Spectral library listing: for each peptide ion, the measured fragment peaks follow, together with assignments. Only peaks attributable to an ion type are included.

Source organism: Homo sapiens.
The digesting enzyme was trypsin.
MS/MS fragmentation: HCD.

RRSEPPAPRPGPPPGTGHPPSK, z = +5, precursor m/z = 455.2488
110.0717	91	immonium H
129.1024	14	y1-H2O
130.0865	9	y1-NH3
147.1129	7	y1
195.1131	5	int(PP)
214.6290	16	y4 2+
234.1450	6	y2
265.1457	42	b4 2+
282.1448	7	int(PPS)
331.1973	20	y3
349.8651	7	b9 3+
397.7174	4	b7 2+
401.2231	100	b11 3+
410.2394	7	y4-H2O
428.2503	71	y4
433.5739	14	b12 3+
451.6445	7	p-H2O 5+
451.8458	10	p-NH3 5+
452.0461	4	p-NH3 5+ M+1
452.2468	4	p-NH3 5+ M+2
465.9251	12	b13 3+
512.2563	5	b4-NH3
517.2831	23	b15 3+
550.9656	17	b16 3+
569.9728	58	b17 3+
592.8179	9	b11-NH3 2+
615.6588	11	b18 3+
622.3317	4	y6
775.4193	6	b15 2+
780.4008	7	y8
823.9415	4	y17 2+
824.4438	6	y17 2+ M+1
845.9434	7	b17-NH3 2+
854.4550	13	b17 2+
854.9564	17	b17 2+ M+1
877.4532	8	y9
How sure: 0.99